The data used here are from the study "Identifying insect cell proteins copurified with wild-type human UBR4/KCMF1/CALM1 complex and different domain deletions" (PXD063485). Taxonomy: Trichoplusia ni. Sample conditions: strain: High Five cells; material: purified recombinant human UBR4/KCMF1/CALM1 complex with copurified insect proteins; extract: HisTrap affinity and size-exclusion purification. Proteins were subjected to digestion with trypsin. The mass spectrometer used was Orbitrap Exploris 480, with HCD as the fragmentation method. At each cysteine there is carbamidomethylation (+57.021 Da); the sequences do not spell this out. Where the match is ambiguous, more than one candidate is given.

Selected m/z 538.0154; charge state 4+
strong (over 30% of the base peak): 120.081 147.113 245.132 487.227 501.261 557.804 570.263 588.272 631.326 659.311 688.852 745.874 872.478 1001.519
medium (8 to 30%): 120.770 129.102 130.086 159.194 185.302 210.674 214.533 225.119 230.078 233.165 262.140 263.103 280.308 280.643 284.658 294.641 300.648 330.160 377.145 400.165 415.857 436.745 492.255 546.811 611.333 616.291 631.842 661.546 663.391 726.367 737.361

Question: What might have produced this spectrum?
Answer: ARSGDTANDFIEGLRHFDK
Assignment confidence: 99%

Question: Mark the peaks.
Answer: 147.11 y1 | 262.14 y2 | 872.48 y7 | 436.75 y7^2 | 1001.52 y8 | 501.26 y8^2 | 557.80 y9^2 | 688.85 y11^2 | 745.87 y12^2 | 487.23 b5 | 588.27 b6 | 294.64 b6^2 | 659.31 b7 | 330.16 b7^2 | 129.10 y1-H2O | 130.09 y1-NH3 | 492.26 y8-H2O^2 | 737.36 y12-NH3^2 | 570.26 b6-H2O | 230.08 int ND | 263.10 int DF | 377.15 int NDF | 400.17 int HFD | 120.08 Imm-F

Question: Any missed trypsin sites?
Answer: Yes; the enzyme missed 2, after R2 and R15.

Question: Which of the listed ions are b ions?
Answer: b5, b6 and b7.

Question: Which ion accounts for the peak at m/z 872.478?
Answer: Peak at m/z 872.478, assigned y7: the last 7 residues (GLRHFDK), charge 1+.

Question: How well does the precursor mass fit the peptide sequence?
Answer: The expected m/z is 538.0160, making the error -1.1 ppm.